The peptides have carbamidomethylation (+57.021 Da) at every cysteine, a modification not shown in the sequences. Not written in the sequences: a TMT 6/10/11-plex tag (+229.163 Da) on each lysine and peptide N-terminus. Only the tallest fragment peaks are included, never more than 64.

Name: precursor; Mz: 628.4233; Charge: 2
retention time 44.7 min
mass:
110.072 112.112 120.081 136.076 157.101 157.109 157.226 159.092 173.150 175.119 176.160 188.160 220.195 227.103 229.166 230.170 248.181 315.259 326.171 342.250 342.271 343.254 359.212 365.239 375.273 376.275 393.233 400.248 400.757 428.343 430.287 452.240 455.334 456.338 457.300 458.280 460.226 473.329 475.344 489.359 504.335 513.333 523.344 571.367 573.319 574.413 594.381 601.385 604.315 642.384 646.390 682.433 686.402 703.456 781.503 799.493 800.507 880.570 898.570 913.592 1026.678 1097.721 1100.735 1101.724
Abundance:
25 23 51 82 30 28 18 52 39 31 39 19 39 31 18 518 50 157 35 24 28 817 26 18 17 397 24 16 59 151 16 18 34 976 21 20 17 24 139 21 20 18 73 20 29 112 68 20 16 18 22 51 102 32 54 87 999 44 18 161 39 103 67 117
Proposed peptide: LIPEVVK (secure)
Chemical formula: C54[13C]8H108N10[15N]2O14 | Precursor error: +0.3 ppm | Intensity explained: 74% | Neutral mass: 1254.832 Da | Order taken from the database: none
Matched peaks: internal PE at 227.103, tag ion at 230.170, a1 at 315.259, internal PEV at 326.171, b1 at 343.254, y1 at 376.275, y5++ at 400.757, a2 at 428.343, b2 at 456.338, y6++ at 457.300, y2 at 475.344, y3 at 574.413, b4 at 682.433, y4 at 703.456, b5 at 781.503, y5 at 800.507, b6 at 880.570, y6 at 913.592

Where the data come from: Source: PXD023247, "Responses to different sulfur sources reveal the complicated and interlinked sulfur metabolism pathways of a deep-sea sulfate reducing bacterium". The biological source of the sample is Oceanidesulfovibrio marinus. Recorded for this sample: run type: fraction series; strain: CS1; material: cells. The digesting enzyme was trypsin. Spectra were recorded on Q Exactive Plus using HCD fragmentation.